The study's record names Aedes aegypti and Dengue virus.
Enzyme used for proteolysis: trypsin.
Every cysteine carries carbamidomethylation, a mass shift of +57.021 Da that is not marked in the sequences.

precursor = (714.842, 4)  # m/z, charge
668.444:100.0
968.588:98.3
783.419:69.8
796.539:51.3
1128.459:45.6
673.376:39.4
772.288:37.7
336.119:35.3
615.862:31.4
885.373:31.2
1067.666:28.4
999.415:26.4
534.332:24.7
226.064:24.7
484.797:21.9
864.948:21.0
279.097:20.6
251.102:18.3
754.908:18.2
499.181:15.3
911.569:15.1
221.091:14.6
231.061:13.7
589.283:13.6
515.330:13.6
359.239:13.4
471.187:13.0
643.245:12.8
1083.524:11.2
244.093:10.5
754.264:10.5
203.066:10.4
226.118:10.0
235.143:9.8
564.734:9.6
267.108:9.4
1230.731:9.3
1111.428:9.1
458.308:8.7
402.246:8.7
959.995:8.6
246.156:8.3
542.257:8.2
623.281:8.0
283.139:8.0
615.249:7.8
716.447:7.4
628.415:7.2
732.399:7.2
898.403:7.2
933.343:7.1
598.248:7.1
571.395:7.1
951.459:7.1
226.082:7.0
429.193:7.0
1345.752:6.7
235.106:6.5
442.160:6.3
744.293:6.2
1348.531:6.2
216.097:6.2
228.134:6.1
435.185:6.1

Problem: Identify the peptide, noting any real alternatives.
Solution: DDFQHELNEYGYDYVGDKPLVLAR (near certain)

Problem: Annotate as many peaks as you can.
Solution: y6 at 668.444, y9 at 968.588, y14++ at 783.419, y7 at 796.539, b9 at 1128.459, y12++ at 673.376, b6 at 772.288, internal-GYD at 336.119, y11++ at 615.862, b7 at 885.373, y10 at 1067.666, b8 at 999.415, y10++ at 534.332, y9++ at 484.797, y15++ at 864.948, internal-YD at 279.097, internal-YD-CO at 251.102, y13++ at 754.908, internal-YGYD at 499.181, y8 at 911.569, internal-YG at 221.091, b2 at 231.061, y3 at 359.239, b5 at 643.245, internal-NE at 244.093, a2 at 203.066, b9++ at 564.734, internal-HE at 267.108, b9-NH3 at 1111.428, y4 at 458.308, y2 at 246.156, a5 at 615.249, y5 at 571.395, internal-NE-H2O at 226.082, y12 at 1345.752, internal-YDY at 442.160, a6 at 744.293, b11 at 1348.531, internal-NE-CO at 216.097, internal-LN at 228.134, internal-DYVG at 435.185

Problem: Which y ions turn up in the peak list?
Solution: y2, y3, y4, y5, y6, y7, y8, y9, y10, y11, y12, y13, y14 and y15.